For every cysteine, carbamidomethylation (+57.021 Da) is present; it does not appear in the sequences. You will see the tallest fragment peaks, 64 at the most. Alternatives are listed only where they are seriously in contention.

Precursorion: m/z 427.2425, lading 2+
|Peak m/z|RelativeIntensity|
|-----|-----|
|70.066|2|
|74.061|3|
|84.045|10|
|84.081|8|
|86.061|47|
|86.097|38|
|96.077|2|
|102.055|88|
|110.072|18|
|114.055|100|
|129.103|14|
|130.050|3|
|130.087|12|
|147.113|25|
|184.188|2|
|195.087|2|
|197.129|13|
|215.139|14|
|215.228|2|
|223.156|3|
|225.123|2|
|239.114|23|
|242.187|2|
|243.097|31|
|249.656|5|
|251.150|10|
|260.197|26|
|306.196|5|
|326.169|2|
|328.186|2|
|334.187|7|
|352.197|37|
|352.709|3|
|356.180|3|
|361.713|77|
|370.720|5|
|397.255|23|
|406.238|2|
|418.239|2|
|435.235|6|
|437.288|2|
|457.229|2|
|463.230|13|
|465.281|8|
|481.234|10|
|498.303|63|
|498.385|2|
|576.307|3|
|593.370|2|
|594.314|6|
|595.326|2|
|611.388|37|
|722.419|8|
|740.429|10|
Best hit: (ac)-AEITHIK
Est. probability: 99%
Formula: C38H64N10O12
Precursor error: -0.1 ppm
Intensity explained: 92%
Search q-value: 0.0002
Neutral mass: 852.470 Da
Order not shown by the fragments: none
Peak assignments: y1 = 147.113 | y2 = 260.197 | y3 = 397.255 | y4 = 498.303 | y4^2 = 249.656 | y5 = 611.388 | y5^2 = 306.196 | y6 = 740.429 | y6^2 = 370.720 | b1 = 114.055 | b2 = 243.097 | b3 = 356.180 | b4 = 457.229 | y1-H2O = 129.103 | y1-NH3 = 130.087 | y2-H2O = 242.187 | y5-H2O = 593.370 | y6-H2O = 722.419 | y6-H2O^2 = 361.713 | a1 = 86.061 | a3 = 328.186 | p-H2O^2 = 418.239 | internal IT-H2O = 197.129 | internal IT = 215.139 | internal HI-CO = 223.156 | internal TH = 239.114 | internal HI = 251.150 | internal ITH-H2O = 334.187 | internal ITH = 352.197 | internal ITHI = 465.281 | immonium T = 74.061 | immonium E-H2O = 84.045 | immonium K-NH3 = 84.081 | immonium L/I = 86.097 | immonium E = 102.055 | immonium H = 110.072

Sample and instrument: The protein sample was treated with trypsin for digestion. Instrument of acquisition: Q Exactive HF.